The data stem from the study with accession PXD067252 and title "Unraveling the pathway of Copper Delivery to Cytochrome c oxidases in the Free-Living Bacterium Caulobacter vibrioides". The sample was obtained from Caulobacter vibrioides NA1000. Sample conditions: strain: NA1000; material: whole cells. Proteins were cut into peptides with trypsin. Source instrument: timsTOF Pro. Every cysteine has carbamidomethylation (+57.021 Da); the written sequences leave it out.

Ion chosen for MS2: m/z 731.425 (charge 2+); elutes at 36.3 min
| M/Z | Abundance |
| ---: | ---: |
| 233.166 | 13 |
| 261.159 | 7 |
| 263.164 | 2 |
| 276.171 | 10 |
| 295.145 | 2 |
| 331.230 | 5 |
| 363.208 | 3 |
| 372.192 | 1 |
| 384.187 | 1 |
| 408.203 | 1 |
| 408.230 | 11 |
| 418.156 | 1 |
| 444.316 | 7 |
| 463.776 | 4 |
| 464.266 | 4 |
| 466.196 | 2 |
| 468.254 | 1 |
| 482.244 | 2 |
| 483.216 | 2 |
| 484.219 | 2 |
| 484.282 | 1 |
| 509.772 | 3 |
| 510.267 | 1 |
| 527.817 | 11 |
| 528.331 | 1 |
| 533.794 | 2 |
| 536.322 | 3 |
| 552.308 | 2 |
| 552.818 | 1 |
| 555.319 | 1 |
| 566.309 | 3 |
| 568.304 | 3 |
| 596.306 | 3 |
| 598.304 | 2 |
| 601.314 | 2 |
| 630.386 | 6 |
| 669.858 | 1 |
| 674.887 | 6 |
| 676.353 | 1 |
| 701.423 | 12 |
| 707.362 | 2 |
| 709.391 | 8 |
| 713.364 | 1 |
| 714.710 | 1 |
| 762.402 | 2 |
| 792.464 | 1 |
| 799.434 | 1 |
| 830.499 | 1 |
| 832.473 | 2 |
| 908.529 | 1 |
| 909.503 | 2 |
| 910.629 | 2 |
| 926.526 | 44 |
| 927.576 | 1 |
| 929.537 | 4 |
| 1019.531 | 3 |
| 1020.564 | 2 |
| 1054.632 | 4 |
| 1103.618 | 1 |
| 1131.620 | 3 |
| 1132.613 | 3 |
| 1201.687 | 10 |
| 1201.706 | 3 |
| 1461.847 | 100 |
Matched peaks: y3 (331.230); y4 (444.316); y6 (630.386); y7 (701.423); y9 (926.526); y9 2+ (463.776); y10 (1054.632); y10 2+ (527.817); y11 (1201.687); y12 2+ (674.887); b2 (261.159); b3 (408.230); b4 (536.322); b7 (832.473); b9 2+ (509.772); b10 (1131.620); b10 2+ (566.309); y9-H2O (908.529); y9-NH3 (909.503); a2 (233.166); precursor (1461.847); int FK (276.171); int FF (295.145); int PQAGEL (596.306)
Best candidate: IFFKPQAGELLAK 0.99
PTMs: none; Calculated monoisotopic mass: 1460.8391 Da; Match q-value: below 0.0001; From protein: Radical SAM superfamily protein (CCNA_01391, A0A0H3C991); Location: 106-118; Taxon: Caulobacter vibrioides; Order not shown by the fragments: P5-Q6, G8-E9, L11-K13